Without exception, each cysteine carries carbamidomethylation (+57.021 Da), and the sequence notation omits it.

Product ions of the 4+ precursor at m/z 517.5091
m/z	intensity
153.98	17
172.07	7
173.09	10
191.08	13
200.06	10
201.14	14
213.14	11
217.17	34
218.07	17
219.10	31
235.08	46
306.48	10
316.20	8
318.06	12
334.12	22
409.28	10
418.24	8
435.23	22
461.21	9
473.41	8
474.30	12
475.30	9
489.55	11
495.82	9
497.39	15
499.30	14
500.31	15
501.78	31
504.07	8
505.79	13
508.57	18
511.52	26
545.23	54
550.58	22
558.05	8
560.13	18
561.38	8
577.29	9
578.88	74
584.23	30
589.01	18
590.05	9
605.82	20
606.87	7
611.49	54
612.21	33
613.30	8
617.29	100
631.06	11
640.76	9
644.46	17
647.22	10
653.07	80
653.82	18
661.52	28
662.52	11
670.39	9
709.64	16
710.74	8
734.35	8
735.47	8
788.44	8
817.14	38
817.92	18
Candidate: SM[Oxidation]VTPDMIGHTIGVHDGRK [high]
Modifications: oxidation on M2 | Formula: C86H143N27O28S2 | Monoisotopic mass: 2066.0037 Da | Mass error: +1.7 ppm | Matched intensity: 25% | Bond coverage: 5 of 18 | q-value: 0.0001 | Residues the ladder does not order: S1-M2, P5-D6, M7-V14, H15-K19
Fragment assignments:
| m/z | ion |
|---|---|
| 235.08 | b2 |
| 316.20 | b3-H2O |
| 334.12 | b3 |
| 435.23 | b4 |
| 545.23 | y15^3 |
| 578.88 | y16^3 |
| 612.21 | y5 |
| 613.30 | y5+i |
| 647.22 | b6 |
| 817.14 | y15^2 |

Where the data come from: The sample was obtained from Cutibacterium granulosum DSM 20700. Proteins were cut into peptides with trypsin. Fragment spectra were generated by CID and measured on Orbitrap Fusion Lumos. MS2 resolution: low (0.5 m/z tolerance).